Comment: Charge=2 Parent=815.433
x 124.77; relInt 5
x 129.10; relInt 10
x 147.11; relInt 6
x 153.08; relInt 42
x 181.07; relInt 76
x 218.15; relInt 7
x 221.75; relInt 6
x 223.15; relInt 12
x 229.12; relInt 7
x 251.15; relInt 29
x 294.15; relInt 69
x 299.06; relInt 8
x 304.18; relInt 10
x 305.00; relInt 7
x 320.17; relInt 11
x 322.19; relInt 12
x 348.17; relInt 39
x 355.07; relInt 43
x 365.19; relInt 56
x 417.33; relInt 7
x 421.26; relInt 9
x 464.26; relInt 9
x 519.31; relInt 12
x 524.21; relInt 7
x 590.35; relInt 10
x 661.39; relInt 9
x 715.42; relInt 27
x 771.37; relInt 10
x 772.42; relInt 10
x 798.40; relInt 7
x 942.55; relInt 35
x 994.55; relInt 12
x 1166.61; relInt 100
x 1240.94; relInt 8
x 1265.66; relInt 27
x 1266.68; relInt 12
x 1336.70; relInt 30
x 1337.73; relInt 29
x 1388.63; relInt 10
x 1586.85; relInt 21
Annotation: 1166.61 y12 | 181.07 b1 | 294.15 b2 | 365.19 b3 | 153.08 a1 | 1336.70 y14 | 1265.66 y13 | 519.31 y5 | 994.55 y10 | 129.10 y1-H2O | 590.35 y6 | 464.26 b4 | 661.39 y7 | 218.15 y2 | 147.11 y1
Sequence: [+43.0058]-HLAVGDFSVAASTLAK (confidence 90%)
Calculated monoisotopic mass: 1628.8522 Da; Share of listed intensity explained: 56%; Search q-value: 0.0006; Neutral mass: 1628.851 Da; Residues whose order the peaks leave open: G5-D6, F7-V9, S12-L14

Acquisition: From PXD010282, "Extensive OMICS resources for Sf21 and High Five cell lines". The study covers Spodoptera frugiperda and Trichoplusia ni. Conditions of this sample: strain: High Five; material: cells; extract: tryptic peptides, high pH reversed-phase prefractionated; method: MaxQuant Andromeda peak list, HCD FTMS. The digestion used trypsin. Fragment m/z values are singly charged equivalents where a charge could be assigned, and as recorded otherwise.